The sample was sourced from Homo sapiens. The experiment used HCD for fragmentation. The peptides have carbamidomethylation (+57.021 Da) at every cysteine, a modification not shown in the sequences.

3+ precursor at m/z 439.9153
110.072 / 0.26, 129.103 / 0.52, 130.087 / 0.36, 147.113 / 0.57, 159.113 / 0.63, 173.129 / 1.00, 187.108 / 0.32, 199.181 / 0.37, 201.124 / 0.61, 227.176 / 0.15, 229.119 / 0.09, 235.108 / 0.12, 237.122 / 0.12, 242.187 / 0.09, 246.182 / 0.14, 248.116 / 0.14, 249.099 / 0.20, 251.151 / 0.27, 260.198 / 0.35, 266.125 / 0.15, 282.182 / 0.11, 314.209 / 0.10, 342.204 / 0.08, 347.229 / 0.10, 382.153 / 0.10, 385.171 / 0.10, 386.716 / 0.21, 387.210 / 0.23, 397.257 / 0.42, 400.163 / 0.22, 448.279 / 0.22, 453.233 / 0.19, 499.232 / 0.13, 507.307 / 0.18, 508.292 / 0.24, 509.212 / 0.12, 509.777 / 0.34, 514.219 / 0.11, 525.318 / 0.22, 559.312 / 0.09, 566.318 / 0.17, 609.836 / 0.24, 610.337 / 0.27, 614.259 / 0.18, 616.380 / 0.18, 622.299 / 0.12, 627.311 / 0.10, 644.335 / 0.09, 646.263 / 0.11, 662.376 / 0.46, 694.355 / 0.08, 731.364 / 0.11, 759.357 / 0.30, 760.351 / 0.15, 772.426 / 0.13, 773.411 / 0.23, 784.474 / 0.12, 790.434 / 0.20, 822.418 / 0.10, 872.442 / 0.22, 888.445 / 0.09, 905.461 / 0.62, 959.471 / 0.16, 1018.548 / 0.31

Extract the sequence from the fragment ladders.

Precursor at m/z 439.9153 and 3+, hence neutral mass 1316.724 Da.

From the C-terminus, the y series, with water plus one proton (19.018) as its origin:
y1 147.113: +128.095 = K
y2 260.198: +113.085 = L/I
y3 397.257: +137.059 = H
y4 525.318: +128.061 = Q
y5 662.376: +137.058 = H
y6 790.434: +128.058 = Q
y7 905.461: +115.027 = D
y8 1018.548: +113.087 = L/I
From the last y ion to the intact peptide (MH+): 299.18 = possibly L/I + W (order not shown)

Partial sequence: {299.18}LDQHQHLK. Any L could be I.

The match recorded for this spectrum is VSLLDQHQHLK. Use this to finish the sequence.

299.18 Da is VSL, whose residues add up to 299.185.
Whole peptide: calculated 1316.720 Da, measured 1316.724.

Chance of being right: 0.99
Peak labels: 110.072 is H immonium, 129.103 is y1-18, 130.087 is y1-17, 147.113 is y1, 159.113 is a2, 173.129 is int. SL-28, 187.108 is b2, 199.181 is int. LL-28, 201.124 is int. SL, 227.176 is int. LL, 229.119 is int. LD, 242.187 is y2-18, 251.151 is int. HL, 260.198 is y2, 266.125 is int. QH, 282.182 is b3-18, 314.209 is int. SLL, 342.204 is int. LLD, 387.210 is y6-17(2+), 397.257 is y3, 453.233 is y7(2+), 507.307 is y4-18, 508.292 is y4-17, 509.212 is int. DQHQ, 509.777 is y8(2+), 525.318 is y4, 566.318 is y9(2+), 609.836 is y10(2+), 610.337 is y10(2+) 13C, 662.376 is y5, 773.411 is y6-17, 790.434 is y6, 905.461 is y7, 1018.548 is y8